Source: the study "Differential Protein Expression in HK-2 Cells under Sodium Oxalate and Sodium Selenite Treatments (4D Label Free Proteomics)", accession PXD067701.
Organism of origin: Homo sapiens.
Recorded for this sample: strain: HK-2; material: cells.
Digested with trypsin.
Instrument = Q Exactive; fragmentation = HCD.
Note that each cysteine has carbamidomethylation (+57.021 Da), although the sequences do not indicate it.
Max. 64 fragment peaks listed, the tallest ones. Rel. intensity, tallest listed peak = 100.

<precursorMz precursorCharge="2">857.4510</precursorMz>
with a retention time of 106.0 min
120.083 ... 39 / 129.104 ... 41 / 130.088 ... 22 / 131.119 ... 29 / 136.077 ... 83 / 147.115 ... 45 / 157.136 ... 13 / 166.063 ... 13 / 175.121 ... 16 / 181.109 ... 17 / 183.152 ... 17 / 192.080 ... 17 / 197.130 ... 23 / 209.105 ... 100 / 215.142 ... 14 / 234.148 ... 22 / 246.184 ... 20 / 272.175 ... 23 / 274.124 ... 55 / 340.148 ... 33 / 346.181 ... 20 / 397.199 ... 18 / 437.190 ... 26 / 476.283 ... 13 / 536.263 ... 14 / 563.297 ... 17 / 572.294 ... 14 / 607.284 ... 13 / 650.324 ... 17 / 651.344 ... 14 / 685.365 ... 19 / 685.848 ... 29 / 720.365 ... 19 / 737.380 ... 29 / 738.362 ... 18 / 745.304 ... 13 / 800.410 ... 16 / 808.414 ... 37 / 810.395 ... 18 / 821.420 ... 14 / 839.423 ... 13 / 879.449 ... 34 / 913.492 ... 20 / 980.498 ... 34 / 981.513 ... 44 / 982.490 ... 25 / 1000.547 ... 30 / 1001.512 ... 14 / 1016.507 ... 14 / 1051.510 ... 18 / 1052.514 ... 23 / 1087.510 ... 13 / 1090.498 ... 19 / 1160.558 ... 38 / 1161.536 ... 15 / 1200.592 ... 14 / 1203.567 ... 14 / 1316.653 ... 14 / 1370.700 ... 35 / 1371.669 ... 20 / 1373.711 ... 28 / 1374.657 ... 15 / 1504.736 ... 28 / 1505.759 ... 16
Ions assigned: y1+ = 175.12 | y2+ = 272.18 | y4+ = 572.29 | y5+ = 685.37 | y6+ = 800.41 | y7+ = 913.49 | y9+ = 1160.56 | y11+ = 1370.70 | y11++ = 685.85 | b2+ = 215.14 | b2-H2O+ = 197.13
Hits:
#1 ITEPLCSLDINWPR (0.99)
Mods: only the fixed ones
Error: +18.6 ppm
Bond coverage: 9 of 13
Protein: Lethal(2) giant larvae protein homolog 1 (LLGL1, Q15334)
Protein positions: 942-955
Neutral mass: 1712.887 Da
Peptide ends: one end was not made by the enzyme
Residues the ladder does not order: I1-T2, P4-L5, C6-S7, N11-W12